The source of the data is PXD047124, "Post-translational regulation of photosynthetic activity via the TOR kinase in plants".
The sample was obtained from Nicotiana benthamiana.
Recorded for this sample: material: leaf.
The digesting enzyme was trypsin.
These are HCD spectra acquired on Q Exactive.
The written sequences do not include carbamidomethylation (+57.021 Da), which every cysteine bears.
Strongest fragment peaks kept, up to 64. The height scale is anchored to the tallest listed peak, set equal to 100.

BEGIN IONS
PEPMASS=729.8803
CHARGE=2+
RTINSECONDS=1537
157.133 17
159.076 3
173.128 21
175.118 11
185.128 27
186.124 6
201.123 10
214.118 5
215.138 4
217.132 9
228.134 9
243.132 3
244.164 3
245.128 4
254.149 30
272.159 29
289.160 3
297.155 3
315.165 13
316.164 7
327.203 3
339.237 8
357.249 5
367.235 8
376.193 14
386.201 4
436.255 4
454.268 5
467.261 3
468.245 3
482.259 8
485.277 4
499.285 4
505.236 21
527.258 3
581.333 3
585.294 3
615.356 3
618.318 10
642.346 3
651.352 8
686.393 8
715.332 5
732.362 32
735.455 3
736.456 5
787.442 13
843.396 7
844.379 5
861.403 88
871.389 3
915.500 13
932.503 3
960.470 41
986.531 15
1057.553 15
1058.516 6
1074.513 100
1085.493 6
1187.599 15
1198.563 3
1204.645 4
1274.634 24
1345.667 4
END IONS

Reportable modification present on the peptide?
No.

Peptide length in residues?
13 residues long.

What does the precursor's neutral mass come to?
Take the m/z, subtract 1.00728, multiply what remains by 2, and you get 1457.746 Da.

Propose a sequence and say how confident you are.
1. LASINVENIESNR (0.99)

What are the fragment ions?
175.12 = y1, 289.16 = y2, 376.19 = y3, 505.24 = y4, 618.32 = y5, 732.36 = y6, 861.40 = y7, 960.47 = y8, 1074.51 = y9, 1187.60 = y10, 1274.63 = y11, 1345.67 = y12, 185.13 = b2, 272.16 = b3, 499.29 = b5, 715.33 = y6-17, 843.40 = y7-18, 844.38 = y7-17, 585.29 = y10-18(2+), 254.15 = b3-18, 367.24 = b4-18, 482.26 = b5-17, 581.33 = b6-17, 157.13 = a2, 244.16 = a3, 173.13 = internal SI-28, 186.12 = internal NV-28, 201.12 = internal SI, 214.12 = internal NV, 215.14 = internal IE-28, 228.13 = internal IN, 243.13 = internal IE, 297.16 = internal SIN-18, 315.17 = internal SIN, 327.20 = internal INV, 386.20 = internal ASIN
Apparently also in the isolation window: GTPFAAQTAAANAIR [z=2] - 159.08 = b2, 615.36 = y6, 686.39 = y7, 787.44 = y8, 915.50 = y9, 986.53 = y10, 1204.65 = y12